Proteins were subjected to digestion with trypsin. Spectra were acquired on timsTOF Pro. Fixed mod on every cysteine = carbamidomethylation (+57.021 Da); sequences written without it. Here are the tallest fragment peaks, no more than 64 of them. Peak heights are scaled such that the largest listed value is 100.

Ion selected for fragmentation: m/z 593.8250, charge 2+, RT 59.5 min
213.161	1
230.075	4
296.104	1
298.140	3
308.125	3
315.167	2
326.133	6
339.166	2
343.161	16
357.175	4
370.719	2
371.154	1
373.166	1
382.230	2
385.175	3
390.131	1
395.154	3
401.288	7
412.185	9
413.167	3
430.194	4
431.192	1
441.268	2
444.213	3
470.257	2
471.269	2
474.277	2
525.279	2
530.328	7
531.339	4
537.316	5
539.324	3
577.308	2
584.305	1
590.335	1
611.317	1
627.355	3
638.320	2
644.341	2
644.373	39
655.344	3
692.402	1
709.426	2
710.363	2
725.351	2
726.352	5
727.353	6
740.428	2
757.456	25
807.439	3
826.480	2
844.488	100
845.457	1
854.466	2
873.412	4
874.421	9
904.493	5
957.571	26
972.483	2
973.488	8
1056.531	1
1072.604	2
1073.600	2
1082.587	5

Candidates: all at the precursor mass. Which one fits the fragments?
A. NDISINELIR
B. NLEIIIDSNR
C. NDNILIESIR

Chosen: A (NDISINELIR).

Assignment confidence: very high
Fragment assignments:
230.075: b2
315.167: a3
326.133: b3-NH3
339.166: INE-H2O internal
343.161: b3
357.175: INE internal
370.719: y6-NH3^2
401.288: y3
412.185: b4-H2O
413.167: b4-NH3
430.194: b4
470.257: INEL internal
530.328: y4
627.355: y5-NH3
644.373: y5
740.428: y6-NH3
757.456: y6
826.480: y7-H2O
844.488: y7
957.571: y8
1072.604: y9